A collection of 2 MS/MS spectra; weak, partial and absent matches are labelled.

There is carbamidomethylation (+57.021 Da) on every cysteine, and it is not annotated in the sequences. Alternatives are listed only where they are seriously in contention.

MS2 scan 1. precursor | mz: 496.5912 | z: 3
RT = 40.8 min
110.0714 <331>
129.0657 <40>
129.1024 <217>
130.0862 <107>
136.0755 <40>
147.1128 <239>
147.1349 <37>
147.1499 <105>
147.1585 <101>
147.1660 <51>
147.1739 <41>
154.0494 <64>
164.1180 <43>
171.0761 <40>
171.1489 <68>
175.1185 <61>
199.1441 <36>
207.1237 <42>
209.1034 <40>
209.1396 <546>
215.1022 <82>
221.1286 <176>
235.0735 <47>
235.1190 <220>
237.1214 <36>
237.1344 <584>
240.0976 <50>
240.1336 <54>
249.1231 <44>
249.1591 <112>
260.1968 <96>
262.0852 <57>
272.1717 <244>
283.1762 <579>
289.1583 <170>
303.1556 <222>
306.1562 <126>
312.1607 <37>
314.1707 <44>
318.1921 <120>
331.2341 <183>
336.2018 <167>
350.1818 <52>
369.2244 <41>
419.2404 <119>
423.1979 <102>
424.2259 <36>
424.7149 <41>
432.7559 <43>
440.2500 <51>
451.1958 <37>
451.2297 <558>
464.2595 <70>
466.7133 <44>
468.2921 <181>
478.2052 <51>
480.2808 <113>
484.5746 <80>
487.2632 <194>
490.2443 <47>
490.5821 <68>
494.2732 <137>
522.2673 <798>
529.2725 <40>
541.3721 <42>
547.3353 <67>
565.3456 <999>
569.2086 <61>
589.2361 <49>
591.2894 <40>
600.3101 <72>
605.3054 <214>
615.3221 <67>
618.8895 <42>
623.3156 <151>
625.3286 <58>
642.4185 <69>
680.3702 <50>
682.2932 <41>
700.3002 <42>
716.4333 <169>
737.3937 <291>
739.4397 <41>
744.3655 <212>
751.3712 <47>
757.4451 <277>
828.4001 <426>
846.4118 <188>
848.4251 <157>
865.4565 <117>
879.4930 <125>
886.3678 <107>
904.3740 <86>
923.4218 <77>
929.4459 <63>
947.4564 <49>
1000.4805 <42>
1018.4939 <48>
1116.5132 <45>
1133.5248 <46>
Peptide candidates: {"HVVDATQGDPHALK": 0.75}
Annotated peaks: 110.0714 = imm H, 129.1024 = y_1-H2O, 130.0862 = y_1-NH3, 147.1128 = y_1, 171.1489 = int. VV-CO, 199.1441 = int. VV, 207.1237 = int. PH-CO, 209.1034 = int. HA, 209.1396 = a_2, 215.1022 = int. VD, 235.1190 = int. PH, 237.1344 = b_2, 260.1968 = y_2, 283.1762 = y_5²⁺, 303.1556 = b_6-H2O²⁺, 306.1562 = int. PHA, 312.1607 = b_6²⁺, 314.1707 = int. VVD, 318.1921 = b_3-H2O, 331.2341 = y_3, 336.2018 = b_3, 419.2404 = int. PHAL, 424.2259 = y_8-H2O²⁺, 424.7149 = y_8-NH3²⁺, 451.2297 = b_4, 468.2921 = y_4, 494.2732 = a_5, 522.2673 = b_5, 565.3456 = y_5, 605.3054 = b_6-H2O, 623.3156 = b_6, 680.3702 = y_6, 737.3937 = y_7, 751.3712 = b_7, 848.4251 = y_8-NH3, 865.4565 = y_8, 923.4218 = b_9

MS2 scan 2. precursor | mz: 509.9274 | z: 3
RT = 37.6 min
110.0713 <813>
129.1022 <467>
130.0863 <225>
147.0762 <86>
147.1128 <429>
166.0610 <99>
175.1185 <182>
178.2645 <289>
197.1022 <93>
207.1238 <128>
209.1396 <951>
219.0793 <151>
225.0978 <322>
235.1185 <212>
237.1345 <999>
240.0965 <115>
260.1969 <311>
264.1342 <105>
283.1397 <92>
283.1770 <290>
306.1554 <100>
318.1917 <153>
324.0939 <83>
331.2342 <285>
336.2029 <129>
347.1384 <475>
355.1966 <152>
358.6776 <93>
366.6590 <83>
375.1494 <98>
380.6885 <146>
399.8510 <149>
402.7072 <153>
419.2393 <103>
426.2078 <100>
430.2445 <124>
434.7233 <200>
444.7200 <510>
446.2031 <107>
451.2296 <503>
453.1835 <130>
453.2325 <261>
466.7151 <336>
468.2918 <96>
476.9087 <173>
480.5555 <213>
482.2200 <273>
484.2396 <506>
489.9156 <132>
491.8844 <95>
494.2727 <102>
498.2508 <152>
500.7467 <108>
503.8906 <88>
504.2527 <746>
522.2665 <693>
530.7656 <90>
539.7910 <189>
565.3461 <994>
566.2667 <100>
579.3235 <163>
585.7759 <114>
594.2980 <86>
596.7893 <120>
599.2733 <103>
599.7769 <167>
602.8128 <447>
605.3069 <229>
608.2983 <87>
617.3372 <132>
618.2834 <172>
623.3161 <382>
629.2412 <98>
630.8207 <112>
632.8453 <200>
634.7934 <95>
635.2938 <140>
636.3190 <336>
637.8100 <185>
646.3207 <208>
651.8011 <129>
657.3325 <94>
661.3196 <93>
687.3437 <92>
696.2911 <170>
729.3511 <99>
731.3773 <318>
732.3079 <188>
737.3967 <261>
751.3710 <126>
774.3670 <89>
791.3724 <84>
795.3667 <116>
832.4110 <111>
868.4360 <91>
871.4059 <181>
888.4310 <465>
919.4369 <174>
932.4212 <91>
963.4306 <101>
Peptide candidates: {"HVVDATHGDQHALK": 0.75}
Annotated peaks: 110.0713 = imm H, 129.1022 = y_1-H2O, 130.0863 = y_1-NH3, 147.1128 = y_1, 209.1396 = a_2, 237.1345 = b_2, 260.1969 = y_2, 318.1917 = b_3-H2O, 331.2342 = y_3, 336.2029 = b_3, 380.6885 = b_7²⁺, 444.7200 = y_8-NH3²⁺, 451.2296 = b_4, 453.2325 = y_8²⁺, 466.7151 = b_9²⁺, 468.2918 = y_4, 494.2727 = a_5, 504.2527 = prec-NH3³⁺, 522.2665 = b_5, 530.7656 = y_10-NH3²⁺, 579.3235 = y_5-NH3, 596.7893 = y_11²⁺, 599.2733 = b_11²⁺, 605.3069 = b_6-H2O, 623.3161 = b_6, 634.7934 = b_12²⁺, 635.2938 = b_12²⁺ iso1, 637.8100 = y_12-NH3²⁺, 646.3207 = y_12²⁺, 687.3437 = y_13-NH3²⁺, 751.3710 = y_7-NH3, 888.4310 = y_8-NH3, 932.4212 = b_9

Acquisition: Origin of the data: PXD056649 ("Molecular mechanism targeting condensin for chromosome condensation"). The analysed material came from Saccharomyces cerevisiae. Sample details: material: recombinant full-length Sgo1 with condensin holo-complex; treatment: BS3 crosslinking; extract: gel band, GluC then trypsin digest. The protease here was trypsin. What were the spectra measured on? Orbitrap Fusion Lumos.